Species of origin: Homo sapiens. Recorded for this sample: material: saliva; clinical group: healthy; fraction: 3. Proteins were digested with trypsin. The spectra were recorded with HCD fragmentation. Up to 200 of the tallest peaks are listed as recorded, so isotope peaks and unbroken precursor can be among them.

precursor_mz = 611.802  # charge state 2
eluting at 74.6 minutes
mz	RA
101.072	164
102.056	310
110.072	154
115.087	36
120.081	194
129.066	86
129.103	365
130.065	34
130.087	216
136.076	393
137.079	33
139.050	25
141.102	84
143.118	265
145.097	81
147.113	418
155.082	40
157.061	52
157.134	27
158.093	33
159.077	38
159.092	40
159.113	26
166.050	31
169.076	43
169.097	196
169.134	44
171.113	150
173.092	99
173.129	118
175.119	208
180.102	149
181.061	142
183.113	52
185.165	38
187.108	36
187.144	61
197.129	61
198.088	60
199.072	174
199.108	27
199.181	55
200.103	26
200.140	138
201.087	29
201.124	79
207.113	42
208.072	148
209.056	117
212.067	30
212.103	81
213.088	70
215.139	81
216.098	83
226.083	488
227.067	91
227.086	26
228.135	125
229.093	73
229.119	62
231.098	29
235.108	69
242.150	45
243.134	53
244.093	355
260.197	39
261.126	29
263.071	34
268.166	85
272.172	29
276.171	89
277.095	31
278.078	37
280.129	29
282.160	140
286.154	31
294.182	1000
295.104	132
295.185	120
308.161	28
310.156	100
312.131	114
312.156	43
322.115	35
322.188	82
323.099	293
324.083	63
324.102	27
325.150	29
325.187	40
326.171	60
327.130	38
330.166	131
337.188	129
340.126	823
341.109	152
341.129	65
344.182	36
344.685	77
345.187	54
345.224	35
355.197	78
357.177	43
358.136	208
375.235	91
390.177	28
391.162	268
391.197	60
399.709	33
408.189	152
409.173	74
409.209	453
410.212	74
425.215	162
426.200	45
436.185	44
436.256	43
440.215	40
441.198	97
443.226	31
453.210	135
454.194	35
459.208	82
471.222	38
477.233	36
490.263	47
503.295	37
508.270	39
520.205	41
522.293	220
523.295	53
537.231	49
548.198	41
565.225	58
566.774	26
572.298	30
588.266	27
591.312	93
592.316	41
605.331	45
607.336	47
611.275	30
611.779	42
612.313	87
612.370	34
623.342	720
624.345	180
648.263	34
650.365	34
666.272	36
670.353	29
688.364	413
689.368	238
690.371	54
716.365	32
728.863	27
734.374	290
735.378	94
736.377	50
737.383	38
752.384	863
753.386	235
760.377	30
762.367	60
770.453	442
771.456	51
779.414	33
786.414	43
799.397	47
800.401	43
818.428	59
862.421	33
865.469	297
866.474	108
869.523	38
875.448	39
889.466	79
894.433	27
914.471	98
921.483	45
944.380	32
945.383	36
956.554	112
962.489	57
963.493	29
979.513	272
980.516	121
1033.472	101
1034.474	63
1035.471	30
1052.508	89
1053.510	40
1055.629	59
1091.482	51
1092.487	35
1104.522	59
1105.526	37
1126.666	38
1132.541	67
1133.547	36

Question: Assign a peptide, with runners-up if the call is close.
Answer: ENNLETLDFK
Probability correct: 99%
Next best: n/a

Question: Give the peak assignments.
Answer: 102.06: a1, 120.08: F immonium, 129.10: y1-18, 130.09: y1-17, 147.11: y1, 187.14: int TL-28, 197.13: int TL-18, 200.14: int NL-28, 201.12: int LD-28, 213.09: int ET-18, 215.14: int TL, 216.10: a2, 226.08: b2-18, 227.07: b2-17, 227.09: b2-18+i, 228.14: int NL, 229.09: int NN, 229.12: int LD, 231.10: int ET, 243.13: int LE, 244.09: b2, 276.17: y2-18, 294.18: y2, 295.19: y2+i, 312.16: int TLD-18, 326.17: int LET-18, 330.17: int TLD, 340.13: b3-18, 341.11: b3-17, 341.13: b3-18+i, 344.18: int LET, 357.18: int NLE, 358.14: b3, 391.20: y3-18, 409.21: y3, 410.21: y3+i, 443.23: a4, 453.21: b4-18, 454.19: b4-17, 459.21: int ETLD, 471.22: b4, 477.23: int TLDF, 490.26: y8(2+), 522.29: y4, 523.30: y4+i, 605.33: y5-18, 623.34: y5, 624.35: y5+i, 734.37: y6-18, 735.38: y6-18+i, 736.38: y6-18+2i, 737.38: y6-18+3i, 752.38: y6, 753.39: y6+i, 865.47: y7, 866.47: y7+i, 962.49: y8-17, 963.49: y8-17+i, 979.51: y8, 980.52: y8+i

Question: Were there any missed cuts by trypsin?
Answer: It has none.